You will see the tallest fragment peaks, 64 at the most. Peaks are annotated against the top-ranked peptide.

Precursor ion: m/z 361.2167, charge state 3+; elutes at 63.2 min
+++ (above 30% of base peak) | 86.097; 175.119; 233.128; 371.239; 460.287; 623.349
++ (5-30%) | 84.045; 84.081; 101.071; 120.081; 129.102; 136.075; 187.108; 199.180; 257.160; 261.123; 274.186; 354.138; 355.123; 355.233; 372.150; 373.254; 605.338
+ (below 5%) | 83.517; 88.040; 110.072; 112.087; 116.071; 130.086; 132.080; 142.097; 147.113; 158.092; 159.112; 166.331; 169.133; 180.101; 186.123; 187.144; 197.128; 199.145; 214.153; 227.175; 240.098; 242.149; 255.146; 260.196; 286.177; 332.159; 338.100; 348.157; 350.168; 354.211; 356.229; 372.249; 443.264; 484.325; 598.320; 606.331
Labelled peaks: 175.119 = y1 +R, 274.186 = y2 +V, 371.239 = y3 +P, 186.123 = y3++, 484.325 = y4 +I, 227.175 = b2 +II, 355.233 = b3 +Q, 598.320 = b5 +QD, 158.092 = y1-NH3, 257.160 = y2-NH3, 354.211 = y3-NH3, 199.180 = a2, 372.150 = internal QQD, 84.045 = imm Q-NH3, 86.097 = imm L/I, 88.040 = imm D, 101.071 = imm Q, 112.087 = imm R-NH3
First choice: IIQQDIPVR
Probability correct: 99%
Mods: none
Elemental formula: C48H84N14O14
Calculated mass: 1080.6291 Da
Bond coverage: 6 of 8
Cleavage: one end was not made by the enzyme

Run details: The protease here was trypsin. Spectrometer: Q Exactive Plus.